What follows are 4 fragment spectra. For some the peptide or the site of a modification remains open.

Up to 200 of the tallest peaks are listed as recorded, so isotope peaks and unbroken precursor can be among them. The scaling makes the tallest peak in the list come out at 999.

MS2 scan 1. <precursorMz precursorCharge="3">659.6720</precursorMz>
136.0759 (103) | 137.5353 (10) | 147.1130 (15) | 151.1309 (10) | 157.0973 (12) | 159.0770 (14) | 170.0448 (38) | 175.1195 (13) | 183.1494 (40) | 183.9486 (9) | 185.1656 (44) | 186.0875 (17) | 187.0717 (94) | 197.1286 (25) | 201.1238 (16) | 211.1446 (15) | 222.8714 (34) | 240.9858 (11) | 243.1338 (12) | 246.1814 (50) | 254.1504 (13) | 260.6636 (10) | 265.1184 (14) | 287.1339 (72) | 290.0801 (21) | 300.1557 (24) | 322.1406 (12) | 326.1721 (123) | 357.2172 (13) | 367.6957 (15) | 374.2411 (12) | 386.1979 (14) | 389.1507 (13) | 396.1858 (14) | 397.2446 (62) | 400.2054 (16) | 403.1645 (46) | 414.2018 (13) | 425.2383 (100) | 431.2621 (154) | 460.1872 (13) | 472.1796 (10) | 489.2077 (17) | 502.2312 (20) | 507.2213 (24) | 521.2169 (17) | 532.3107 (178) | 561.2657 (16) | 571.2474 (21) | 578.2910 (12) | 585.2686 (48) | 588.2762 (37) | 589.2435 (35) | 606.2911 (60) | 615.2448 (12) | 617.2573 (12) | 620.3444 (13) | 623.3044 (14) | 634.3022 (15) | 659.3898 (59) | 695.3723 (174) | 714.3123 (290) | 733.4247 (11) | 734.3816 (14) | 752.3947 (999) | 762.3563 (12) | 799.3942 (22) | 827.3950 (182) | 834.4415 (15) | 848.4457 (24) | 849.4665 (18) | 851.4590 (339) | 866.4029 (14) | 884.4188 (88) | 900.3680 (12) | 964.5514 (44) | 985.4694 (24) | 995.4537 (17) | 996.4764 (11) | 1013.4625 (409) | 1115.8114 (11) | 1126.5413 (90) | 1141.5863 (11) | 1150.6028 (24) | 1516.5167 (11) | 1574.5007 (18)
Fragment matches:
147.1130 y(1)
246.1814 y(2)
374.2411 y(3)
431.2621 y(4)
532.3107 y(5)
695.3723 y(6)
752.3947 y(7)
851.4590 y(8)
964.5514 y(9)
1150.6028 y(11)
211.1446 b(2)
326.1721 b(3)
425.2383 b(4)
585.2686 b(5)
714.3123 b(6)
827.3950 b(7)
884.4188 b(8)
1013.4625 b(9)
1126.5413 b(10)
357.2172 y(3)-NH3
734.3816 y(7)-H2O
367.6957 y(7)-H2O 2+
834.4415 y(8)-NH3
866.4029 b(8)-H2O
995.4537 b(9)-H2O
183.1494 a(2)
397.2446 a(4)
985.4694 a(9)
157.0973 internal VG
159.0770 internal TG
186.0875 internal GQ
187.0717 internal GE
243.1338 internal EI
265.1184 internal YT
287.1339 internal TGQ
290.0801 internal C(+57.02)E
300.1557 internal EIG
322.1406 internal GYT
389.1507 internal VC(+57.02)E
403.1645 internal C(+57.02)EI
460.1872 internal C(+57.02)EIG
502.2312 internal VC(+57.02)EI
136.0759 immonium Y
Possible peptides:
1) PLDVC(+57.02)EIGELVGYTGQVK 0.99
Precursor mass error: +0.9 ppm
Backbone bonds with an ion: 16 of 17
Precursor neutral mass: 1975.994 Da

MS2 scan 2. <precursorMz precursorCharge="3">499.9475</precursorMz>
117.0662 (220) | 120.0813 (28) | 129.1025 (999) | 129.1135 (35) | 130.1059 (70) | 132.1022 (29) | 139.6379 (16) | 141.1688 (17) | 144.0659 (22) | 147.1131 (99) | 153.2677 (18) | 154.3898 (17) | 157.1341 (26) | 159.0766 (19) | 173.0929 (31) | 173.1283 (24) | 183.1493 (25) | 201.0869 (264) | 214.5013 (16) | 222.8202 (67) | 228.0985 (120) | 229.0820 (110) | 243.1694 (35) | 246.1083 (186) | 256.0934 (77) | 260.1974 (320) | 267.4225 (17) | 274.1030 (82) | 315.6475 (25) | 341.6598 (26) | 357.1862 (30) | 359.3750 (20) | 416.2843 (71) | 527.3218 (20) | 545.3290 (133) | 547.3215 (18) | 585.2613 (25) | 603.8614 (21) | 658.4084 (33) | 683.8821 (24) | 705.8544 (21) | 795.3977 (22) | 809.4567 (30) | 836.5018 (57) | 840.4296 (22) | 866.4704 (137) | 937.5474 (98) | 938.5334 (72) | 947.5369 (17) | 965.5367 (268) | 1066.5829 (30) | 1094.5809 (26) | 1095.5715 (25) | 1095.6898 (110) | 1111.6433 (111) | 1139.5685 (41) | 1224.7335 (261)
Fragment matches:
132.1022 y(1)
260.1974 y(2)
416.2843 y(4)
545.3290 y(5)
658.4084 y(6)
1095.6898 y(10)
1224.7335 y(11)
274.1030 b(2)
315.6475 b(5) 2+
840.4296 b(7)
1139.5685 b(10)
683.8821 b(12) 2+
243.1694 y(2)-NH3
527.3218 y(5)-H2O
603.8614 y(11)-H2O 2+
256.0934 b(2)-H2O
117.0662 a(1)
246.1083 a(2)
357.1862 internal EAR
129.1135 immonium R
Possible peptides:
1) (+57.02)-SEEARPIIEGVKI 0.65
2) SE(+57.02)EARPIIEGVKI 0.05
3) none of these 0.30
The peaks do not settle the modification site.
Precursor neutral mass: 1496.821 Da

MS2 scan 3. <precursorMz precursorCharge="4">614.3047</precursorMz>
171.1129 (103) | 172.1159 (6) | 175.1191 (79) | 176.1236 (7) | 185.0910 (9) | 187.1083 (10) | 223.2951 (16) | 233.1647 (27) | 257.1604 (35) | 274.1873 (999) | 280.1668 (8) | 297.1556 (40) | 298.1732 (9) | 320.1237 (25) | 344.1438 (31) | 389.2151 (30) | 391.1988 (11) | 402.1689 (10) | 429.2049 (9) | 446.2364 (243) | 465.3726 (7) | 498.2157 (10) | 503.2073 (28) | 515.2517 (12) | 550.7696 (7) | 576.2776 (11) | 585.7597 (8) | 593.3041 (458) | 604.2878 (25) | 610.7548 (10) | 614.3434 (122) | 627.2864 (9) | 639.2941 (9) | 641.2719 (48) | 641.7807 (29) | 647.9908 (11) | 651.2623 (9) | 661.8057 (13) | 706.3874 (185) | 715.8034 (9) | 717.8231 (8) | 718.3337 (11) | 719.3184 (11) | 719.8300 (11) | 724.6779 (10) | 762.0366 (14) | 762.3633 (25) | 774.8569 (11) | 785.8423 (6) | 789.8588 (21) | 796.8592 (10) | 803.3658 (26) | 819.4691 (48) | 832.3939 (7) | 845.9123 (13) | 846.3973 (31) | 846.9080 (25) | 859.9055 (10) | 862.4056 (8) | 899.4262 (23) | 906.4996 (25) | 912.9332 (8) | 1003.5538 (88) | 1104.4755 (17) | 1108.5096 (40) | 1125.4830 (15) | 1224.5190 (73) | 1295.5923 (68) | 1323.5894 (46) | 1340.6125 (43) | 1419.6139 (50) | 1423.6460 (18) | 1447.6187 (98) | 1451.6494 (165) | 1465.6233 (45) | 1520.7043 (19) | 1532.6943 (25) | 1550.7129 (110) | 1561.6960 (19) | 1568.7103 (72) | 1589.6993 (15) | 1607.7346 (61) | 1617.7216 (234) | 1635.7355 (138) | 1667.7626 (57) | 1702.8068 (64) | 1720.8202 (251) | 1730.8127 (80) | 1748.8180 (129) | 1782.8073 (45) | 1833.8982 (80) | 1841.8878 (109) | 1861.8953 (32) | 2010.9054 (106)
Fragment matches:
175.1191 y(1)
274.1873 y(2)
389.2151 y(3)
446.2364 y(4)
593.3041 y(5)
297.1556 y(5) 2+
706.3874 y(6)
819.4691 y(7)
906.4996 y(8)
1003.5538 y(9)
171.1129 b(2)
651.2623 b(6)
1224.5190 b(11)
1323.5894 b(12)
1451.6494 b(13)
1635.7355 b(15)
1748.8180 b(16)
1861.8953 b(17)
257.1604 y(2)-NH3
429.2049 y(4)-NH3
576.2776 y(5)-NH3
1617.7216 b(15)-H2O
1730.8127 b(16)-H2O
1295.5923 a(12)
1423.6460 a(13)
1607.7346 a(15)
1720.8202 a(16)
1833.8982 a(17)
185.0910 internal PS
320.1237 internal FGD
172.1159 b(2) isotope
176.1236 y(1) isotope
Possible peptides:
1) AVLDDVPNFTNVQPSLLFGDVR plus a calcium ion in place of two protons (+37.947 Da), site not determined 0.90
Precursor neutral mass: 2453.190 Da

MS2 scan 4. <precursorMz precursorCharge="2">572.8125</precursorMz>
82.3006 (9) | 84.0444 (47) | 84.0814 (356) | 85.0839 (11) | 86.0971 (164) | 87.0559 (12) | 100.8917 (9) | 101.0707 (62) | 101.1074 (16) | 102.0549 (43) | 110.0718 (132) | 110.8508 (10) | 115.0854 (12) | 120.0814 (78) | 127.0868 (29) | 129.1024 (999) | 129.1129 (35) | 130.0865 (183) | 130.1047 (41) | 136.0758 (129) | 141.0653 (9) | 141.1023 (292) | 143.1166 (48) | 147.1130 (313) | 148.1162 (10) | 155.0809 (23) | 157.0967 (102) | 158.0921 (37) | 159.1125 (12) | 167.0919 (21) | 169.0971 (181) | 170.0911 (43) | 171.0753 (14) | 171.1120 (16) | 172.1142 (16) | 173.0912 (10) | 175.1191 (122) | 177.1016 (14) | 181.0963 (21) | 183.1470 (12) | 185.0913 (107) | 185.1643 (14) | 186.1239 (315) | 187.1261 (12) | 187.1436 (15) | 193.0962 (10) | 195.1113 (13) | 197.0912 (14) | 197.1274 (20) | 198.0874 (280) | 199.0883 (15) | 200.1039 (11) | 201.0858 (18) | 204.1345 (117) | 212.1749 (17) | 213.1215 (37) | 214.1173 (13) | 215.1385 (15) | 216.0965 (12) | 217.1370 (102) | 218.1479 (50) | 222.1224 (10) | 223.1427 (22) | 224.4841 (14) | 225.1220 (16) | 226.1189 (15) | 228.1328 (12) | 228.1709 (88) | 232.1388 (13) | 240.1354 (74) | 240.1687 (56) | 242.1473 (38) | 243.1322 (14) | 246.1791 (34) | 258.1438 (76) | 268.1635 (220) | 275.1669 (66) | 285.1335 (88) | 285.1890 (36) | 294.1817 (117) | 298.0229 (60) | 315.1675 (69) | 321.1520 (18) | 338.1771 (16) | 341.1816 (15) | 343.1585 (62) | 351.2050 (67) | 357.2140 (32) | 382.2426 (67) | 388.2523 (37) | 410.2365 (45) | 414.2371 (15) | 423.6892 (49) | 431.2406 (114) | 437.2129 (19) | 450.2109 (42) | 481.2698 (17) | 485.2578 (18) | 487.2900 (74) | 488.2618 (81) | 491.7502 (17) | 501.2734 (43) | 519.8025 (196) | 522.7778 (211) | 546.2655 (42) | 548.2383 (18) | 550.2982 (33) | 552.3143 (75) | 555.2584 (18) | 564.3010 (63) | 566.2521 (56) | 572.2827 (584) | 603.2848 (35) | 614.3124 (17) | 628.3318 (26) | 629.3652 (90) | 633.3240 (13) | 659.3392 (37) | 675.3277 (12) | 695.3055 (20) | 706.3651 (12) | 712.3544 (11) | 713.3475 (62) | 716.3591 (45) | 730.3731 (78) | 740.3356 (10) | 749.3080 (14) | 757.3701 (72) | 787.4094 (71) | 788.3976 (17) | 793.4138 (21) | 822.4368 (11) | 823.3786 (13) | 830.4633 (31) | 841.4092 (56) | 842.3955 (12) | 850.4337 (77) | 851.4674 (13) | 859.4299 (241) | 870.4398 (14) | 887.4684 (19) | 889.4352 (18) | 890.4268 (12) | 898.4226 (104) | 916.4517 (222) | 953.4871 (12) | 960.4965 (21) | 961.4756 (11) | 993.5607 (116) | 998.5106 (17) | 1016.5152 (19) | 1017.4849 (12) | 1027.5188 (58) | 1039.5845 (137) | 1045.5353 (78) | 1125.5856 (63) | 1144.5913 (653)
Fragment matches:
147.1130 y(1)
275.1669 y(2)
388.2523 y(3)
830.4633 y(7)
315.1675 b(2)
628.3318 b(5)
757.3701 b(6)
998.5106 b(8)
129.1024 y(1)-H2O
130.0865 y(1)-NH3
258.1438 y(2)-NH3
740.3356 b(6)-NH3
564.3010 precursor-NH3 2+
84.0444 immonium E-H2O
84.0814 immonium K-NH3
86.0971 immonium L/I
101.0707 immonium Q
101.1074 immonium K
102.0549 immonium E
85.0839 immonium K-NH3 isotope
130.1047 y(1)-H2O isotope
148.1162 y(1) isotope
Possible peptides:
1) K(+57.02)EEAIELQK 0.30
2) (+57.02)-KEEAIELQK 0.10
3) none of these 0.60
The peaks do not settle the modification site.
Precursor neutral mass: 1143.610 Da

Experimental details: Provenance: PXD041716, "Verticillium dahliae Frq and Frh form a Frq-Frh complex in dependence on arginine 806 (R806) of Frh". The specimen is from Verticillium dahliae JR2. Mycelia grown 2 days in simulated xylem medium in light; GFP-trap pull-down; chloroform-methanol extraction; trypsin digestion with RapiGest; StageTip cleanup; LC-MS/MS on Q Exactive HF (HCD); MaxQuant/Perseus label-free analysis. The digest was prepared with trypsin. Which instrument? Q Exactive HF. Charge deconvolution was applied to those fragments whose charge was readable.